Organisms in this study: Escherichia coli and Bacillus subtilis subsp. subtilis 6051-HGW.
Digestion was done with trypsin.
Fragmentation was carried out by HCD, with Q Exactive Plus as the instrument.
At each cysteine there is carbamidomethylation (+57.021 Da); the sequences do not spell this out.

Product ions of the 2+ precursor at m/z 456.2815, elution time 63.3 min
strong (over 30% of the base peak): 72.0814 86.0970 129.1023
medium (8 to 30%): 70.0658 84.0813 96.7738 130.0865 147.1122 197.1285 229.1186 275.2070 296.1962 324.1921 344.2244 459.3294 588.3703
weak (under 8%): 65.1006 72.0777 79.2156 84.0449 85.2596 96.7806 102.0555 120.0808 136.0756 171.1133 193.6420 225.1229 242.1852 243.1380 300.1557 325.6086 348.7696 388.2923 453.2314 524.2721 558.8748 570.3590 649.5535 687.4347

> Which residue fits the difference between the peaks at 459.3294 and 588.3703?
Measured gap 129.0409 versus residue mass 129.0426: a match to glutamate (E).

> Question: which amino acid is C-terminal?
K (lysine).

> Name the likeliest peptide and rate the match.
(pyro)-QLVEALKK
Est. probability: 99%
Alternatives: none

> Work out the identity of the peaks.
147.1122: y1
275.2070: y2
388.2923: y3
459.3294: y4
588.3703: y5
687.4347: y6
344.2244: y6(2+)
225.1229: b2
324.1921: b3
453.2314: b4
524.2721: b5
129.1023: y1-18
130.0865: y1-17
570.3590: y5-18
84.0449: a1
197.1285: a2
296.1962: a3
229.1186: internal-VE
242.1852: internal-LK
300.1557: internal-VEA
72.0814: V immonium
84.0813: K-17 immonium
86.0970: L/I immonium
102.0555: E immonium

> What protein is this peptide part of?
Protein GrpE (grpE, P15874, Bacillus subtilis), residues 122 to 129.

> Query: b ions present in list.
b2, b3, b4 and b5.

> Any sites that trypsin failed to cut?
The chain stayed uncut after K7, which makes 1.

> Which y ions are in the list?
y1, y2, y3, y4, y5 and y6.